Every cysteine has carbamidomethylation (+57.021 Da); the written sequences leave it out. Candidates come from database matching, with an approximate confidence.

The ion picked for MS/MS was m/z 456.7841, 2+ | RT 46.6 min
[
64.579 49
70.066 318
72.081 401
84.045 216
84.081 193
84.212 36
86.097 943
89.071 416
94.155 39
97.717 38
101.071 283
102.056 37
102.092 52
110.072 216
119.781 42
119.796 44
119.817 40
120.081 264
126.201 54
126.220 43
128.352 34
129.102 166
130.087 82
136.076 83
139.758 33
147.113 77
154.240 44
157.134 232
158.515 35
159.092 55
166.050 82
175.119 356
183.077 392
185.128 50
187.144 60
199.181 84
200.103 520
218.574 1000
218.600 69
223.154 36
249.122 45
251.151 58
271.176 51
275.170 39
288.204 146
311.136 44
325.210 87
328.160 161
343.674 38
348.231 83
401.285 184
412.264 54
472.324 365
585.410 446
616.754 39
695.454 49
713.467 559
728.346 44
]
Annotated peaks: 175.12 (y1), 288.20 (y2), 401.29 (y3), 472.32 (y4), 585.41 (y5), 713.47 (y6), 200.10 (b2), 328.16 (b3), 271.18 (y2-NH3), 183.08 (b2-NH3), 311.14 (b3-NH3), 157.13 (internal LA-CO), 185.13 (internal LA), 84.05 (immonium Q-NH3), 86.10 (immonium L/I), 101.07 (immonium Q)
Best hit: AQQLAILR (99%)
Chemical formula: C40H73N13O11; Calculated mass: 911.5553 Da; Error: -1.8 ppm; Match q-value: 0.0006; Stretches of unproven order: A1-Q2

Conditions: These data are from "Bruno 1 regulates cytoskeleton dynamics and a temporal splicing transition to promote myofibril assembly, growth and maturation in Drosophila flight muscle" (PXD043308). The biological material was derived from Drosophila melanogaster. Sample details: material: flight muscle. The proteins underwent trypsin digestion. Fragmentation by HCD; spectra measured on Q Exactive HF.